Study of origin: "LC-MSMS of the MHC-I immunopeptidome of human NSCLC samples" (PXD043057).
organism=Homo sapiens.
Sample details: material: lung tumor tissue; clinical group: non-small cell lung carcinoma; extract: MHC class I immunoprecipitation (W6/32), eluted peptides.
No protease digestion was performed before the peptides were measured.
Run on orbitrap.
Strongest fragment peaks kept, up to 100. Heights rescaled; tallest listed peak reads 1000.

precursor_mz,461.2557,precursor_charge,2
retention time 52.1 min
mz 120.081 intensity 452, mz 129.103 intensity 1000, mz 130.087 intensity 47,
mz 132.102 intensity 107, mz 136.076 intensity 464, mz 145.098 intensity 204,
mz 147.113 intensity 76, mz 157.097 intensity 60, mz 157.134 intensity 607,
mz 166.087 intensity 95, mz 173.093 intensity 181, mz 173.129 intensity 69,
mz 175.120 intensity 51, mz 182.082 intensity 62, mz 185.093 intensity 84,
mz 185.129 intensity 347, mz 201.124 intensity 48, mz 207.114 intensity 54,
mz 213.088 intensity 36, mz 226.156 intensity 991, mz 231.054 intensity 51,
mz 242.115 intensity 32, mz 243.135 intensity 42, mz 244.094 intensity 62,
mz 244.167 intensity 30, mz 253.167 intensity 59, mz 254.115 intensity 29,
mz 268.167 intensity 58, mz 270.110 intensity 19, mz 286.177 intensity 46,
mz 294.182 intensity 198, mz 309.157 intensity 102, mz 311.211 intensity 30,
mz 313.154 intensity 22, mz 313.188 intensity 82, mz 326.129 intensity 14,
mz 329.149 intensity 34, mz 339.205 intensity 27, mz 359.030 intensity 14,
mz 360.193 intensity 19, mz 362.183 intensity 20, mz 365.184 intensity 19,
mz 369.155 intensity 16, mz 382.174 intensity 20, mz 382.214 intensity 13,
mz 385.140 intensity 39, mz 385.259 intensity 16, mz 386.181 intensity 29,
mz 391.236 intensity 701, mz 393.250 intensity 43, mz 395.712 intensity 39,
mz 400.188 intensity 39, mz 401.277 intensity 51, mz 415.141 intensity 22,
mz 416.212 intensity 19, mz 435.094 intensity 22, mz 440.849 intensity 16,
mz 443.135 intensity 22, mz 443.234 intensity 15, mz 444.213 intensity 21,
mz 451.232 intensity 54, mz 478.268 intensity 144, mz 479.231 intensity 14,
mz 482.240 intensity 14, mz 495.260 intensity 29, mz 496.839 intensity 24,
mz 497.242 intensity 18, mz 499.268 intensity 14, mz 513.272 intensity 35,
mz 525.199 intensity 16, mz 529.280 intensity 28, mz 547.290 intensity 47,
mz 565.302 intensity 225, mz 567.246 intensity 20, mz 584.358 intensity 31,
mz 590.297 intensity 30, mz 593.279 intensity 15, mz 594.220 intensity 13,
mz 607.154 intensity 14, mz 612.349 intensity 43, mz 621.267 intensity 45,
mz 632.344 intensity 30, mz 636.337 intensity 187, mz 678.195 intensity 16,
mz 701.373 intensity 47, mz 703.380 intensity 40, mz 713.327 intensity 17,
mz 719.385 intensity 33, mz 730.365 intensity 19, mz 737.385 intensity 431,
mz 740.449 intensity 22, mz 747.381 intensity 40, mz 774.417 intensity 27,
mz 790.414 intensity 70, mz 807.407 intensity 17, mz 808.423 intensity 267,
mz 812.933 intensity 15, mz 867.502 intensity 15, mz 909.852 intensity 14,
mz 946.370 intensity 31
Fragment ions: [(166.087, "y1"), (294.182, "y2"), (391.236, "y3"), (478.268, "y4"), (565.302, "y5"), (636.337, "y6"), (737.385, "y7"), (808.423, "y8"), (185.129, "b2"), (286.177, "b3"), (547.290, "y5-H2O"), (360.193, "y7-H2O^2"), (790.414, "y8-H2O"), (395.712, "y8-H2O^2"), (268.167, "b3-H2O"), (339.205, "b4-H2O"), (513.272, "b6-H2O"), (157.134, "a2"), (145.098, "int(AT-CO)"), (157.097, "int(SP-CO)"), (173.093, "int(AT)"), (185.093, "int(SP)"), (226.156, "int(PK)"), (313.188, "int(SPK)"), (120.081, "F immonium")]
Sequence: LATASSPKF (99%)
Modifications: none; Mass error: +0.1 ppm; Intensity explained: 60%; Source protein: Cytoskeleton-associated protein 5 (CKAP5, Q14008); Protein positions: 1697-1705; Taxon: Homo sapiens